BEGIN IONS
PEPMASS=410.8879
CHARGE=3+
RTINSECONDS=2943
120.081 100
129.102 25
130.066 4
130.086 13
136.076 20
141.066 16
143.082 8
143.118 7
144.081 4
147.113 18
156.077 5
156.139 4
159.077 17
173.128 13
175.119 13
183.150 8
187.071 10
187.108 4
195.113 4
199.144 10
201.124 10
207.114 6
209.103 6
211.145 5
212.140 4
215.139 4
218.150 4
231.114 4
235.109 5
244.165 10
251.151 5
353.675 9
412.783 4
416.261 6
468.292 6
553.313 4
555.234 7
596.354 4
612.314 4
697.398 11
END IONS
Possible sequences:
- GEFSLTQHLAK: confident
Modified residues: none; Error: +1.2 ppm; Share of listed intensity explained: 57%; Backbone bonds with an ion: 6 of 10
Identified fragments: F immonium 120.081; y1-H2O 129.102; y1-NH3 130.086; y1 147.113; a2 159.077; b2 187.071; y2-NH3 201.124; int FS-CO 207.114; int LT 215.139; y2 218.150; int FS 235.109; int HL 251.151; y4 468.292; y5 596.354; y6 697.398

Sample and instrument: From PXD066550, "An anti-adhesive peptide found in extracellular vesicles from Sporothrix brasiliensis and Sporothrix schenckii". Sample source (organism): Sporothrix sp. Extracellular vesicles were isolated from two sporotrichosis agents, Sporothrix brasiliensis and Sporothrix schenckii, grown on solid medium, and their protein cargo was characterised by label-free proteomics to find shared and species-specific components. Three biological replicates per species were run, mostly in technical duplicate. Cleaved with trypsin. Tandem mass spectra were obtained on Orbitrap Exploris 480 by means of HCD fragmentation.